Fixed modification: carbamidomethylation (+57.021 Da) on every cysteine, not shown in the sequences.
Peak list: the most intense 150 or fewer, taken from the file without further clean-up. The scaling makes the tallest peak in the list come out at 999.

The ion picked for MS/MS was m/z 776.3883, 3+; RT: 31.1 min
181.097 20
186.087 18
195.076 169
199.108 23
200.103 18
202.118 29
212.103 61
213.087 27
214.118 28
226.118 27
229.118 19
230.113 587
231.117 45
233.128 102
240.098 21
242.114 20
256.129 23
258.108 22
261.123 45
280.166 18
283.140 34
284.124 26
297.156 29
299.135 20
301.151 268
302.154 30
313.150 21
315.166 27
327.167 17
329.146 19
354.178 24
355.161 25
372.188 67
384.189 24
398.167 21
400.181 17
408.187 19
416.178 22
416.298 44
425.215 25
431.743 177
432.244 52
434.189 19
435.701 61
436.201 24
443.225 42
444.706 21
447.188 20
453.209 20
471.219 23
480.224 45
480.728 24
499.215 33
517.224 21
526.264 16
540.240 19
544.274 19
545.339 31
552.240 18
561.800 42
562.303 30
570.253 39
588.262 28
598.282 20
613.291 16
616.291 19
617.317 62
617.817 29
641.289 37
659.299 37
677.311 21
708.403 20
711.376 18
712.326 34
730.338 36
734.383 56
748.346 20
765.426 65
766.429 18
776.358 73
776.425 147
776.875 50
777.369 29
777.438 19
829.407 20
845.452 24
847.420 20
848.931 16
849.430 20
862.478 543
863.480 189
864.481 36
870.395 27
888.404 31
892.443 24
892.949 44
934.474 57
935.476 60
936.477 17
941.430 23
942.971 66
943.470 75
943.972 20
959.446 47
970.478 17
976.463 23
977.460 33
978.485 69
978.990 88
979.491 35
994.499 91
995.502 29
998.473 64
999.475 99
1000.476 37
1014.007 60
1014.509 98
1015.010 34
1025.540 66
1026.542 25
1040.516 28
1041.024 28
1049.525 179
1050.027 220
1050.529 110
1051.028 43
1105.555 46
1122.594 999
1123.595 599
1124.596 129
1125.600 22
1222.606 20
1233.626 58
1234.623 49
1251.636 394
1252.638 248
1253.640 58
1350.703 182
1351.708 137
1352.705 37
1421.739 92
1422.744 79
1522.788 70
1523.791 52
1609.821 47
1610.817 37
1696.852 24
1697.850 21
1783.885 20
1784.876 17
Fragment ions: 200.10 int. QA | 202.12 a(2) | 212.10 b(2)-H2O | 213.09 b(2)-NH3 | 214.12 int. AAA | 229.12 int. VE | 230.11 b(2) | 231.12 b(2) 13C | 233.13 int. PY-CO | 261.12 int. PY | 283.14 b(3)-H2O | 284.12 b(3)-NH3 | 301.15 b(3) | 302.15 b(3) 13C | 315.17 int. AAAT | 354.18 b(4)-H2O | 355.16 b(4)-NH3 | 372.19 b(4) | 416.30 y(3) | 425.22 b(5)-H2O | 431.74 y(7)²⁺ | 432.24 y(7)²⁺ 13C | 443.23 b(5) | 447.19 int. PGYE | 526.26 b(6)-H2O | 544.27 b(6) | 545.34 y(4) | 561.80 y(9)²⁺ | 562.30 y(9)²⁺ 13C | 613.29 b(7)-H2O | 617.32 y(10)-H2O²⁺ | 617.82 y(10)-H2O²⁺ 13C | 708.40 y(5) | 711.38 y(12)²⁺ | 765.43 y(6) | 766.43 y(6) 13C | 845.45 y(7)-NH3 | 848.93 y(15)²⁺ | 849.43 y(15)²⁺ 13C | 862.48 y(7) | 863.48 y(7) 13C | 864.48 y(7) 13C2 | 888.40 b(10)-H2O | 892.44 y(16)²⁺ | 892.95 y(16)²⁺ 13C | 942.97 y(17)²⁺ | 943.47 y(17)²⁺ 13C | 943.97 y(17)²⁺ 13C2 | 959.45 b(11)-H2O | 977.46 b(11) | 978.49 y(18)²⁺ | 978.99 y(18)²⁺ 13C | 979.49 y(18)²⁺ 13C2 | 1014.01 y(19)²⁺ | 1014.51 y(19)²⁺ 13C | 1015.01 y(19)²⁺ 13C2 | 1025.54 y(8) | 1026.54 y(8) 13C | 1040.52 y(20)-H2O²⁺ | 1041.02 y(20)-H2O²⁺ 13C | 1049.53 y(20)²⁺ | 1050.03 y(20)²⁺ 13C | 1050.53 y(20)²⁺ 13C2 | 1051.03 y(20)²⁺ 13C3 | 1122.59 y(9) | 1123.60 y(9) 13C | 1124.60 y(9) 13C2 | 1125.60 y(9) 13C3 | 1233.63 y(10)-H2O | 1234.62 y(10)-H2O 13C | 1251.64 y(10) | 1252.64 y(10) 13C | 1253.64 y(10) 13C2 | 1350.70 y(11) | 1351.71 y(11) 13C | 1352.71 y(11) 13C2 | 1421.74 y(12) | 1422.74 y(12) 13C | 1522.79 y(13) | 1523.79 y(13) 13C | 1609.82 y(14) | 1610.82 y(14) 13C | 1696.85 y(15) | 1697.85 y(15) 13C | 1783.89 y(16) | 1784.88 y(16) 13C
Peptide: TQAAATSSSTAVEPYPGYELRK [almost certain]
Formula: C101H159N27O36
Precursor error: -0.4 ppm
Share of listed intensity explained: 78%
Backbone bonds with an ion: 18 of 21
Protein: NADH-ubiquinone oxidoreductase-like protein (CTHT_0046020, G0S9I6)
Protein's organism: Chaetomium thermophilum
Observed mass: 2326.143 Da
Stretches of unproven order: T1-Q2, L20-K22

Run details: Organism: Thermochaetoides thermophila. Experimental condition: material: purified mitochondrial complex I. Digestion was done with trypsin. Peptides were fragmented with HCD and the spectra were recorded on Orbitrap Fusion Lumos.